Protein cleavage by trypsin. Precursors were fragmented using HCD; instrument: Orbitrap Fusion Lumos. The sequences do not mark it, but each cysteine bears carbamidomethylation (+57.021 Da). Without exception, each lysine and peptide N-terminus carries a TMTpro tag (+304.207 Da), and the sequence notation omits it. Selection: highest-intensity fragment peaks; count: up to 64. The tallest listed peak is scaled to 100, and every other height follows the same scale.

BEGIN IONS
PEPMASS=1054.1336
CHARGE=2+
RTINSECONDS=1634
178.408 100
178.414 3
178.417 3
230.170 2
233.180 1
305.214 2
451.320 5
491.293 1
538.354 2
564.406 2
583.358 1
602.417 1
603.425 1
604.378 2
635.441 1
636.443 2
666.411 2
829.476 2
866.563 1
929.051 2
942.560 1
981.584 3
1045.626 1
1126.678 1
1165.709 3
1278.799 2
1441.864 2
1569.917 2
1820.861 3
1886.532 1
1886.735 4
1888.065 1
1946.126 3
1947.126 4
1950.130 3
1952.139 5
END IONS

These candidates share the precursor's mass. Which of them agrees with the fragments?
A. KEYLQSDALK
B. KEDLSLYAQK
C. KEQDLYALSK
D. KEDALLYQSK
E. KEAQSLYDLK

Best fit: D

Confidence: firm
Fragment ions:
| m/z | ion |
|---|---|
| 305.21 | intact tag |
| 451.32 | y1 |
| 538.35 | y2 |
| 583.36 | b5²⁺ |
| 666.41 | y3 |
| 829.48 | y4 |
| 866.56 | b2 |
| 942.56 | y5 |
| 981.58 | b3 |
| 1045.63 | prec-NH3²⁺ |
| 1126.68 | y7 |
| 1165.71 | b5 |
| 1278.80 | b6 |
| 1441.86 | b7 |
| 1569.92 | b8 |